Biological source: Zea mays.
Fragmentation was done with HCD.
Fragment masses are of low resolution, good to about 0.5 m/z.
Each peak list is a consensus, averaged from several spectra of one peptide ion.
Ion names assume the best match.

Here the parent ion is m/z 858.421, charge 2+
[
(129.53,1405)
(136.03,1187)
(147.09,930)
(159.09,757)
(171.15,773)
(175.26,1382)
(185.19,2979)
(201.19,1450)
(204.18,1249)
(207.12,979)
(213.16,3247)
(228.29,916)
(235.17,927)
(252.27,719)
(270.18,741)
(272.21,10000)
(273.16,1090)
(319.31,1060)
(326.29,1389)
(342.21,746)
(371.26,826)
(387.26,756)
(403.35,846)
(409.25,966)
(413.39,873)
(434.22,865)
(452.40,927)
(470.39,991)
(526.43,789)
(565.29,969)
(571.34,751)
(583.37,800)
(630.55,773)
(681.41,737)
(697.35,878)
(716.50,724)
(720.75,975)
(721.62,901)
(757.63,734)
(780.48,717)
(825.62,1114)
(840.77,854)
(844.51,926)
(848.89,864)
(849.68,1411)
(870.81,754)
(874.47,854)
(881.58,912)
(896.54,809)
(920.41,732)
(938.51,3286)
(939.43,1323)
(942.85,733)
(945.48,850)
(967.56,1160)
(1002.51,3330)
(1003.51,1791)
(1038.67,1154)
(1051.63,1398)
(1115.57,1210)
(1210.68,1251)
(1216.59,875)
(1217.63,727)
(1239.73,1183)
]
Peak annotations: 175.26 = y1 | 272.21 = y2 | 387.26 = y3 | 697.35 = y5 | 844.51 = y6 | 945.48 = y7 | 1002.51 = y8 | 1115.57 = y9 | 1216.59 = y10 | 213.16 = b2 | 326.29 = b3 | 413.39 = b4 | 583.37 = b6-18 | 185.19 = a2 | 849.68 = precursor-18^2 | 136.03 = Y immonium | 1003.51 = y8 isotope | 1217.63 = y10 isotope
Likeliest peptide: LVLSSTIGTM[Oxidation]YM[Oxidation]DPR (99%)
Modified residues: oxidation on M10 and oxidation on M12 | Elemental formula: C73H122N18O25S2 | Calculated monoisotopic mass: 1714.8270 Da | Share of listed intensity explained: 43% | Order not shown by the fragments: L1-V2, Y11-M12